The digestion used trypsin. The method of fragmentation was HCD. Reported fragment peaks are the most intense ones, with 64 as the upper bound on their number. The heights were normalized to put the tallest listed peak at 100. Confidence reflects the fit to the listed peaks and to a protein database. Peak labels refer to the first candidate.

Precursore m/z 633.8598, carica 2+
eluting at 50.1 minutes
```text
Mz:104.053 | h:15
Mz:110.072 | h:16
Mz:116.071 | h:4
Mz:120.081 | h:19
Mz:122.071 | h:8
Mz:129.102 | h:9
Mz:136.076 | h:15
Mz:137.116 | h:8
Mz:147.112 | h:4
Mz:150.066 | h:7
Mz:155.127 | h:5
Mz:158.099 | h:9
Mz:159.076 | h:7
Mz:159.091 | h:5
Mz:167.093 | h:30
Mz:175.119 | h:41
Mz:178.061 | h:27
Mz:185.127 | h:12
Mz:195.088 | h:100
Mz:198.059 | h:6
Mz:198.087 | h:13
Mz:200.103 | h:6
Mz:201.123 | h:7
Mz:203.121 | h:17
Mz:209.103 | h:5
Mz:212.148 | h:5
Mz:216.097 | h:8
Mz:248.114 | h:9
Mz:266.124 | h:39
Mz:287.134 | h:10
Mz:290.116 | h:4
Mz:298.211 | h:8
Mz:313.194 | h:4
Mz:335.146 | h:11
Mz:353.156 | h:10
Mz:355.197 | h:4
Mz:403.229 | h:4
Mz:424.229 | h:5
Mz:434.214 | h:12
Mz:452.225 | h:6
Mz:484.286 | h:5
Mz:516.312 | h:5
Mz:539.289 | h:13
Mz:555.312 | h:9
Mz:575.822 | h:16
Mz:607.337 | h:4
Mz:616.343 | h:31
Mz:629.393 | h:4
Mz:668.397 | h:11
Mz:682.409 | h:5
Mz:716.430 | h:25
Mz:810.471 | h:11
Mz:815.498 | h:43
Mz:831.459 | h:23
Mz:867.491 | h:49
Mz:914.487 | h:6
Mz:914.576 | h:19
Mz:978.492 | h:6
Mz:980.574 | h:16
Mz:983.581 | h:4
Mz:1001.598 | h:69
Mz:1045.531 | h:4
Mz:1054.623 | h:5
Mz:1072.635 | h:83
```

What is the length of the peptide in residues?
It contains 12 residues.

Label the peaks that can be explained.
195.088 -> b2+, 1072.635 -> y10+, 1001.598 -> y9+, 815.498 -> y7+, 175.119 -> y1+, 266.124 -> b3+, 167.093 -> a2+, 716.430 -> y6+, 110.072 -> H immonium, 434.214 -> b5-H2O+, 335.146 -> b4-H2O+, 353.156 -> b4+, 248.114 -> b3-H2O+, 159.076 -> internal AS, 201.123 -> internal SL, 452.225 -> b5+, 1054.623 -> y10-H2O+, 209.103 -> internal HA, 516.312 -> y4+, 424.229 -> a5+, 629.393 -> y5+, 403.229 -> y3+, 983.581 -> y9-H2O+

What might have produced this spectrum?
GHASVVSLLIDR
Reliability: near certain, 99%

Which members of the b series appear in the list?
b2, b3, b4 and b5.

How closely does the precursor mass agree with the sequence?
The computed m/z is 633.8619; the error is therefore -3.3 ppm.

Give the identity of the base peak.
Ion: b2+. m/z: 195.088. Corresponds to the first 2 residues (GH), charge 1+.

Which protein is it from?
Ankyrin repeat domain-containing protein 50 (ANKRD50, Q9ULJ7), residues 726 to 737.